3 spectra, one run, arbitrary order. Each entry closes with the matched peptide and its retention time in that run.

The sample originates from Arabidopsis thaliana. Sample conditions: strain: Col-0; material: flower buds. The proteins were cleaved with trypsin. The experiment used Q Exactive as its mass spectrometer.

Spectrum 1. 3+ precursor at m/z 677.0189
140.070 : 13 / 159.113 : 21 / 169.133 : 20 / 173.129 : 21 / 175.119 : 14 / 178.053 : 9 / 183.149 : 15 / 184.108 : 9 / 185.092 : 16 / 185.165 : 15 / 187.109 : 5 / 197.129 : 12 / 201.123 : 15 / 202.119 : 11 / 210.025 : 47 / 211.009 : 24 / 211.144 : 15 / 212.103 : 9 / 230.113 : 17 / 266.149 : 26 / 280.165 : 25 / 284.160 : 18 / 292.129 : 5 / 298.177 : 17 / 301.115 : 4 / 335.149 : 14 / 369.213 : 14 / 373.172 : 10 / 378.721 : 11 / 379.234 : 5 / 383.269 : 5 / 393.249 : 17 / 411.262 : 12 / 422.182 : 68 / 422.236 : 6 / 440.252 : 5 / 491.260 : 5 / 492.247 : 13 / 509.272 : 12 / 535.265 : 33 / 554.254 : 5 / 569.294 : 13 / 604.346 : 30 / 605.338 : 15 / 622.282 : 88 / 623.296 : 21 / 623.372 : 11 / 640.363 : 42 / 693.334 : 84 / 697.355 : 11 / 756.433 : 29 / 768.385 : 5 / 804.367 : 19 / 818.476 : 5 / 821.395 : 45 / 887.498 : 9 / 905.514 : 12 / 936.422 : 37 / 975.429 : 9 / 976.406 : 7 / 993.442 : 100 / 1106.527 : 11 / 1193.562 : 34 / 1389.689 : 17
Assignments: 175.119 y1, 335.149 y2, 422.182 y3, 535.265 y4, 693.334 y6, 821.395 y7, 936.422 y8, 993.442 y9, 1106.527 y10, 1193.562 y11, 1389.689 y13, 230.113 b2, 440.252 b4, 640.363 b6, 804.367 y7-17, 975.429 y9-18, 976.406 y9-17, 212.103 b2-18, 422.236 b4-18, 509.272 b5-18, 818.476 b8-18, 905.514 b9-18, 202.119 a2, 159.113 int(VS-28), 169.133 int(PV-28), 173.129 int(LS-28), 183.149 int(PL-28), 187.109 int(VS), 197.129 int(PV), 201.123 int(LS), 211.144 int(PL), 266.149 int(PVS-18), 280.165 int(PLS-18), 284.160 int(PVS), 298.177 int(PLS), 301.115 int(GDQ), 373.172 int(SLGD), 411.262 int(PLSL), 569.294 int(PVSLGD)
Call: QTPLSLPVSLGDQASISC[Carbamidomethyl]R
Posterior probability: 99%
Eluted at 123.4 min

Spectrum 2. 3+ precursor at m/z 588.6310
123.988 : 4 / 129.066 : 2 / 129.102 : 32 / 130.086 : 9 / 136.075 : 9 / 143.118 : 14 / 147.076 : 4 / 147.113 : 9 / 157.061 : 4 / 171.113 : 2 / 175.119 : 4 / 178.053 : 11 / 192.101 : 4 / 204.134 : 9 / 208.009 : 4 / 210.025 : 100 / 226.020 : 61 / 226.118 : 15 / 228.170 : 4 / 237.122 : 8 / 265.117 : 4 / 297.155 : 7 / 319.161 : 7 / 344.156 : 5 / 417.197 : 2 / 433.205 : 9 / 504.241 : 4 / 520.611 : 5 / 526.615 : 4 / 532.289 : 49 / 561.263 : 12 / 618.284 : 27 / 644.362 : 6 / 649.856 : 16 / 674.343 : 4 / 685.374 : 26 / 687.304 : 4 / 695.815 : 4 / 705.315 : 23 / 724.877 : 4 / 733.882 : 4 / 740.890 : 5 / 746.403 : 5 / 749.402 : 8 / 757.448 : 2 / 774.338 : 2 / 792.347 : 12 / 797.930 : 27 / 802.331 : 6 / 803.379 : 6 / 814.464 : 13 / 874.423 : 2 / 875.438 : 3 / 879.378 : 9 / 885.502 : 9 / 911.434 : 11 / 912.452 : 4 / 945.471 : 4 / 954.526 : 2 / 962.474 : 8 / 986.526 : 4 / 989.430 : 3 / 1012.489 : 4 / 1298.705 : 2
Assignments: 147.113 y1, 204.134 y2, 319.161 y3, 433.205 y4, 504.241 y5, 561.263 y6, 618.284 y7, 705.315 y8, 792.347 y9, 879.378 y10, 228.170 b2, 644.362 b6, 757.448 b7, 814.464 b8, 885.502 b9, 129.102 y1-18, 130.086 y1-17, 687.304 y8-18, 344.156 y8-18^2+, 774.338 y9-18, 989.430 y12-18, 954.526 b10-18, 417.197 int(LTSD)
Call: VKLTSDLGASSSGGANN[Deamidated]GK
Posterior probability: 98%
Eluted at 55.0 min

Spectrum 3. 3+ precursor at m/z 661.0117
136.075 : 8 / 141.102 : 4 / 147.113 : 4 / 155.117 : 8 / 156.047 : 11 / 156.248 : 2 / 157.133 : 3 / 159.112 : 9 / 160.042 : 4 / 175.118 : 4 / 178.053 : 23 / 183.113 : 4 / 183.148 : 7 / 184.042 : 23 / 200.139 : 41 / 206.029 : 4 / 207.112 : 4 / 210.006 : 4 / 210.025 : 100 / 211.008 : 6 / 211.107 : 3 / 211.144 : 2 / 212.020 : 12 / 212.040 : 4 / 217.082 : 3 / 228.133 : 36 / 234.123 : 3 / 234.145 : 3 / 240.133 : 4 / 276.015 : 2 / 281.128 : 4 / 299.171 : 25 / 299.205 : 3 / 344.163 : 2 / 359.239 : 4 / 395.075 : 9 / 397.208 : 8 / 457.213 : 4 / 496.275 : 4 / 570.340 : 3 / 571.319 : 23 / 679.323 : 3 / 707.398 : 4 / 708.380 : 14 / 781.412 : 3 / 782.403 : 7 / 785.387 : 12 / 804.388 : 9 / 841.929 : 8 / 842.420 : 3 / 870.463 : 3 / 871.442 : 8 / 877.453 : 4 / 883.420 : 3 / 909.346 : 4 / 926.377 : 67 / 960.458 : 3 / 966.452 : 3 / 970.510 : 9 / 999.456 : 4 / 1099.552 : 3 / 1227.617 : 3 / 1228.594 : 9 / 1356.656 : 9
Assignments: 175.118 y1, 359.239 y3, 571.319 y5, 708.380 y6, 871.442 y7, 970.510 y8, 1099.552 y9, 1228.594 y10, 1356.656 y11, 785.387 y14^2+, 841.929 y15^2+, 877.453 y16^2+, 228.133 b2, 299.171 b3, 211.107 b2-17, 200.139 a2, 397.208 int(PN[Deamidated]AL), 136.075 imm. Y
Call: NIAIGGVQEEVYHPN[Deamidated]ALR
Posterior probability: 98%
Eluted at 103.0 min